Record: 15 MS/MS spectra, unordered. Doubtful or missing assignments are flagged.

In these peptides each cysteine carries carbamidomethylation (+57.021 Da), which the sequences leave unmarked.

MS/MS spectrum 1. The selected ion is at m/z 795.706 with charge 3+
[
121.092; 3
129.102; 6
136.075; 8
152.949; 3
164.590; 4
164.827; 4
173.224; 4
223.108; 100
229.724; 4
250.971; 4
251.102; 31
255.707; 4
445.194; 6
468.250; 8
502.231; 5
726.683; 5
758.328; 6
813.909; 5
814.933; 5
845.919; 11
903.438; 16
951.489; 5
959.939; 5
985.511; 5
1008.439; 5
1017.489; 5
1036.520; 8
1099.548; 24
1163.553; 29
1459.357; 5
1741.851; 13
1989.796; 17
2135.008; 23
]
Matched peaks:
y1-H2O 129.102
imm Y 136.075
a2 223.108
b2 251.102
TDID internal 445.194
y4 468.250
y15^2 845.919
y16^2 903.438
y18^2 1017.489
y10 1163.553
y16-CH4SO 1741.851
y19 2135.008
Hits:
1. SYTDIDVGNEKPSM[Oxidation]LNHSFSK	good, 90%
Calculated mass: 2384.0954 Da; Intensity explained: 66%; Protein's organism: Trichoplusia ni

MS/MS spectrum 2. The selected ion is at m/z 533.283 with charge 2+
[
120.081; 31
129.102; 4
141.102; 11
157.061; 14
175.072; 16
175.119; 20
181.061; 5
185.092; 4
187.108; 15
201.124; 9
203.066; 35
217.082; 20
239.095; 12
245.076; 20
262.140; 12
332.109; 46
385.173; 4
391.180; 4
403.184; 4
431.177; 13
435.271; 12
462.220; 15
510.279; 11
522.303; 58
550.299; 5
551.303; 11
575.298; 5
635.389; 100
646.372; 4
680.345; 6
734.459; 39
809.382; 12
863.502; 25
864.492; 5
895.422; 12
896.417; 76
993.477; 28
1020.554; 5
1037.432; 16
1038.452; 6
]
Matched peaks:
imm F 120.081
a2 175.072
y1 175.119
LS internal 201.124
b2 203.066
DE-CO internal 217.082
DE internal 245.076
b3 332.109
a4 403.184
b4 431.177
y3 435.271
y4 522.303
y5 635.389
y6 734.459
y7 863.502
Hits:
1. SDEVLSLFR	firm, 99%
Calculated mass: 1064.5502 Da; Intensity explained: 60%

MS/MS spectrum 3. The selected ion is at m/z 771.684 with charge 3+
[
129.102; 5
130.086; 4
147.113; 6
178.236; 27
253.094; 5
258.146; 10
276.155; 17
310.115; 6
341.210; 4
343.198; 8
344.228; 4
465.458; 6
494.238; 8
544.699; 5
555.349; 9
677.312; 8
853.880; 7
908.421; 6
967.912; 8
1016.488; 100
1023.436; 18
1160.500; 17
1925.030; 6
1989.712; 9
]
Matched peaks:
y1-H2O 129.102
y1-NH3 130.086
y1 147.113
HD internal 253.094
y2-H2O 258.146
y2 276.155
GHD internal 310.115
b5 494.238
y7 677.312
y16^2 853.880
b9 908.421
y18^2 967.912
y10 1016.488
b10 1023.436
b11 1160.500
Hits:
1. LAGHDLEGDDHHPELSAGADEK	good, 90%
Calculated mass: 2312.0305 Da; Intensity explained: 74%; Protein's organism: Trichoplusia ni

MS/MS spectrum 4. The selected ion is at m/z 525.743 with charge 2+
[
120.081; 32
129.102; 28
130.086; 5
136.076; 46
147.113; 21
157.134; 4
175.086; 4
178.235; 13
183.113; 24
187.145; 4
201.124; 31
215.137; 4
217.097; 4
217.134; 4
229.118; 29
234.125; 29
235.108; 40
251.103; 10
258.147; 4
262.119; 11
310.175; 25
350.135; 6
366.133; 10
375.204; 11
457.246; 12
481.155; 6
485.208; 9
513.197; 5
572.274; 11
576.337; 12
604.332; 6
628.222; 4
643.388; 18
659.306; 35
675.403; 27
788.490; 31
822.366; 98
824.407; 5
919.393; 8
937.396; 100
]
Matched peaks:
imm F 120.081
y1-H2O 129.102
y1-NH3 130.086
imm Y 136.076
y1 147.113
a2 201.124
b2 229.118
YS internal 251.103
y2 310.175
SDF internal 350.135
DYS internal 366.133
y3 457.246
DYSD internal 481.155
YSDF internal 513.197
y4 572.274
y5 659.306
y6 822.366
y7-H2O 919.393
y7 937.396
Hits:
1. LDYSDFYK	firm, 99%
Calculated mass: 1049.4706 Da; Intensity explained: 66%

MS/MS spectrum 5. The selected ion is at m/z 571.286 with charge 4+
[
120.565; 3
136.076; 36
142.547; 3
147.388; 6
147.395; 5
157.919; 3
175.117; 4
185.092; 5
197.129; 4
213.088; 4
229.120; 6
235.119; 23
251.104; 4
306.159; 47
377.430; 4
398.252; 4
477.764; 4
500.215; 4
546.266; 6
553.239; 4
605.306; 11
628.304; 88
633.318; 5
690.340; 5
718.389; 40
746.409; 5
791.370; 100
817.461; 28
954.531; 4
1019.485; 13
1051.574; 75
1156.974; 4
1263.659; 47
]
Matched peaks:
imm Y 136.076
y1 175.117
DP-CO internal 185.092
DP internal 213.088
ID internal 229.120
PH internal 235.119
y2 306.159
b3 398.252
y8^2 477.764
PDPHV internal 546.266
y5 605.306
b5 628.304
y6 718.389
b6 791.370
y7 817.461
y8 954.531
b8 1019.485
y9 1051.574
y11 1263.659
Hits:
1. RQIDDYLDPDPHVLLADMR	firm, 99%
Calculated mass: 2281.1161 Da; Intensity explained: 90%

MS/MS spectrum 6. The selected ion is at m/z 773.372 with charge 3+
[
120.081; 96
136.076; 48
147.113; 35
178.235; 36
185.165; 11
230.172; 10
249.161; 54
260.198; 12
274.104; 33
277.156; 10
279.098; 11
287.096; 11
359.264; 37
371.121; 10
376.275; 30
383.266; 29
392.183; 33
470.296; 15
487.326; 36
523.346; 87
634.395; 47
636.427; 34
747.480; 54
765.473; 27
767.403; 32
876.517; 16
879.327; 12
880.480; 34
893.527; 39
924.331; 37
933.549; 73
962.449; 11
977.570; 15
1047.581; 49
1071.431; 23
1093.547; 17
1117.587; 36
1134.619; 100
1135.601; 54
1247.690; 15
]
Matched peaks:
imm F 120.081
imm Y 136.076
y1 147.113
a2 249.161
y2 260.198
b2 277.156
YD internal 279.098
y3 359.264
b3 392.183
y4-NH3 470.296
y4 487.326
y5 634.395
y6 747.480
y7 876.517
b8 924.331
y8 933.549
y9 1047.581
y10-NH3 1117.587
y10 1134.619
y11 1247.690
Hits:
1. IYDMDNDGFISNGELFQVLK	firm, 99%
Calculated mass: 2317.0936 Da; Intensity explained: 59%

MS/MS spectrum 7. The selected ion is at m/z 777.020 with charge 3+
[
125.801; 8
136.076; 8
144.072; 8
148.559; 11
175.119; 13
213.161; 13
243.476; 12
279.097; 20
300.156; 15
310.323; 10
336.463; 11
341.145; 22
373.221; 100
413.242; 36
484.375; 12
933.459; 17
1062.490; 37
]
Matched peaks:
imm Y 136.076
y1 175.119
b2 279.097
PAGD internal 341.145
y3 373.221
y8 933.459
y9 1062.490
Hits:
1. YDMYPAGDVGVVEGEM[Oxidation]NIPTR	good, 90%
Calculated mass: 2328.0402 Da; Intensity explained: 62%

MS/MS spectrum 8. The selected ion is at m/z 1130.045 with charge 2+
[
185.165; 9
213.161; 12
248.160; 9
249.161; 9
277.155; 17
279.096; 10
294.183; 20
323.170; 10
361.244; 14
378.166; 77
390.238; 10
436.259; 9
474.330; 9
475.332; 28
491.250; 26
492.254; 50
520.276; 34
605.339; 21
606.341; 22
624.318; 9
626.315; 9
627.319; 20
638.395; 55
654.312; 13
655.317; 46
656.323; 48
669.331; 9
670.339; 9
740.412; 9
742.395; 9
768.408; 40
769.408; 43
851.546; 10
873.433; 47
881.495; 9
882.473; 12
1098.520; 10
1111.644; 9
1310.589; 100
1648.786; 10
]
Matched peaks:
a2 185.165
b2 213.161
y2-NH3 277.155
y2 294.183
PPQ internal 323.170
PPQL internal 436.259
y4 520.276
y15^2 873.433
y9 1098.520
y11 1310.589
y14 1648.786
Hits:
1. VIADDPPQLPDTNDFTPEFK	good, 90%
Calculated mass: 2258.0743 Da; Intensity explained: 30%; Protein's organism: Trichoplusia ni

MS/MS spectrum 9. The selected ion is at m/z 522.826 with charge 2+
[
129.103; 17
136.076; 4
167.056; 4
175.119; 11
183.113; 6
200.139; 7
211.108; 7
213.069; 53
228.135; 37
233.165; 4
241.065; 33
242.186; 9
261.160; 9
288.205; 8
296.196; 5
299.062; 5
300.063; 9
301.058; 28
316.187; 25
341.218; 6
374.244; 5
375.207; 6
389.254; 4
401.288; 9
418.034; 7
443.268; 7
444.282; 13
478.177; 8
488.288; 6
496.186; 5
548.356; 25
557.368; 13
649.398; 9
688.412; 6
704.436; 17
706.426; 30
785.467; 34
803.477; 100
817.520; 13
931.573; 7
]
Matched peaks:
a2 200.139
b2-NH3 211.108
b2 228.135
y3 316.187
b3 341.218
LFL internal 374.244
FLK internal 389.254
y4 444.282
b4 488.288
y5 557.368
y6 704.436
y7 817.520
Hits:
1. INLFLKPSL	firm, 99%
Calculated mass: 1043.6379 Da; Intensity explained: 25%; Protein's organism: Trichoplusia ni

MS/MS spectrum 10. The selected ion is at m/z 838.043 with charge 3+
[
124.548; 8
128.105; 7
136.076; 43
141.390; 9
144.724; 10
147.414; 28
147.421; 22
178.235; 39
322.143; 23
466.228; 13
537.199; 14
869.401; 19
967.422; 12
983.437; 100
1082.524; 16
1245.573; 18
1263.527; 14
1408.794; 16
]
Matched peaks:
imm Y 136.076
PM[Oxidation]EY internal 537.199
y7 869.401
y8 983.437
y9 1082.524
y10 1245.573
Hits:
1. ATTEVPM[Oxidation]EYTQYVNSMQQYGR	tentative, 60%

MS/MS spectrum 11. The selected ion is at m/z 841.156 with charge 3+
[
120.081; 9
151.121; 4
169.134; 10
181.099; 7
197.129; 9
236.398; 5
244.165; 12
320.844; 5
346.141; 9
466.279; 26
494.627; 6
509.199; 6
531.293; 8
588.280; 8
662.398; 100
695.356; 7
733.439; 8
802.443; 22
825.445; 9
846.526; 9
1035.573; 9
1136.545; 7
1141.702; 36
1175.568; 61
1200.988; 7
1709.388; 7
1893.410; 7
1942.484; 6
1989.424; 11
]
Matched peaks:
imm F 120.081
PV-CO internal 169.134
PV internal 197.129
y4 466.279
y6 662.398
y7 733.439
b7 825.445
y8 846.526
b9 1035.573
y11 1141.702
Hits:
1. LQVDQQLPLPTFPVVLAPVPPPR	good, 90%
Calculated mass: 2520.4468 Da; Intensity explained: 52%

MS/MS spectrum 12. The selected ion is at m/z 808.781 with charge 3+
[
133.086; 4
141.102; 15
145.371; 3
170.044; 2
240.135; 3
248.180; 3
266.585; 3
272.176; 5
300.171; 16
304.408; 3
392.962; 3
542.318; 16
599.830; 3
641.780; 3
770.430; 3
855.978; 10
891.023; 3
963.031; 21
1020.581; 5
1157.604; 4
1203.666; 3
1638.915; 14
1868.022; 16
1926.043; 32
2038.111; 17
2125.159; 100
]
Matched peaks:
a2 272.176
b2 300.171
y9^2 542.318
y10^2 599.830
y13^2 770.430
y18^2 963.031
y14 1638.915
y17 1868.022
y19 2038.111
y20 2125.159
Hits:
1. LWSLGSAAVLLDDERPTLQALR	good, 90%
Calculated mass: 2423.3173 Da; Intensity explained: 68%; Protein's organism: Trichoplusia ni

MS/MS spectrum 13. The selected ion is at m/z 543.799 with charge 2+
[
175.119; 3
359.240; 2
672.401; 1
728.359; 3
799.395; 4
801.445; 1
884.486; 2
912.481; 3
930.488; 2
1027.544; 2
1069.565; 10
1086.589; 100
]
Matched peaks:
y1 175.119
y3 359.240
y6 672.401
b6 728.359
b7 799.395
y7 801.445
a8 884.486
b8 912.481
y8 930.488
p 1086.589
Hits:
1. REEIAEAIR	good, 90%
Calculated mass: 1085.5829 Da; Intensity explained: 91%; Protein's organism: Trichoplusia ni

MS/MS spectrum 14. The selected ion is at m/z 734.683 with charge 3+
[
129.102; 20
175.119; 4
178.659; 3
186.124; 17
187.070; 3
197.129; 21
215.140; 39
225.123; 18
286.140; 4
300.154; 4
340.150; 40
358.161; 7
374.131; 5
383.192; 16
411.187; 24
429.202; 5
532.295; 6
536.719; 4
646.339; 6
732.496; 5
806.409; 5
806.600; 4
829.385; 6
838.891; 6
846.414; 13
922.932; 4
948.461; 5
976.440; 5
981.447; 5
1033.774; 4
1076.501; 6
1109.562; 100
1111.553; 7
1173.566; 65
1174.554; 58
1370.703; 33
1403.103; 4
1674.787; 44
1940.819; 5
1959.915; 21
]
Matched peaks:
y1 175.119
GK internal 186.124
DA internal 187.070
a2 215.140
b2-H2O 225.123
DAV internal 286.140
b3-H2O 340.150
b3 358.161
NSDG internal 374.131
b4-H2O 411.187
b4 429.202
y4 532.295
y5 646.339
y7-NH3 829.385
y7 846.414
y17^2 922.932
y9 1076.501
y10-CH4SO 1109.562
y10 1173.566
y15 1674.787
y18 1959.915
Hits:
1. ELDAVNSDGKPTEAENPM[Oxidation]LR	firm, 99%
Calculated mass: 2201.0270 Da; Intensity explained: 67%; Protein's organism: Trichoplusia ni

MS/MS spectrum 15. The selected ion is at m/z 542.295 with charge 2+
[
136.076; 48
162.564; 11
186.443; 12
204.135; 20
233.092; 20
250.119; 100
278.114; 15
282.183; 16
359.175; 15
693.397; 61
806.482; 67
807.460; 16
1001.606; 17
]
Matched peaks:
imm Y 136.076
a2 250.119
b2 278.114
y5 693.397
y6 806.482
Hits:
1. YNLIEYIR	good, 90%
Calculated mass: 1082.5760 Da; Intensity explained: 70%; Protein's organism: Trichoplusia ni

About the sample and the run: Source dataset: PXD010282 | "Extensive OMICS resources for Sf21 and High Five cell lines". Species in the dataset: Spodoptera frugiperda and Trichoplusia ni. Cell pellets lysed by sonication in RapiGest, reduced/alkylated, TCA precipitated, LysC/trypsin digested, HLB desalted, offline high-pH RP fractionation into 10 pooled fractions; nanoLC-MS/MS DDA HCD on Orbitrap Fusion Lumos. Protease for the digest: trypsin. The peak lists were processed by MaxQuant, which moves fragments of known charge to their 1+ m/z.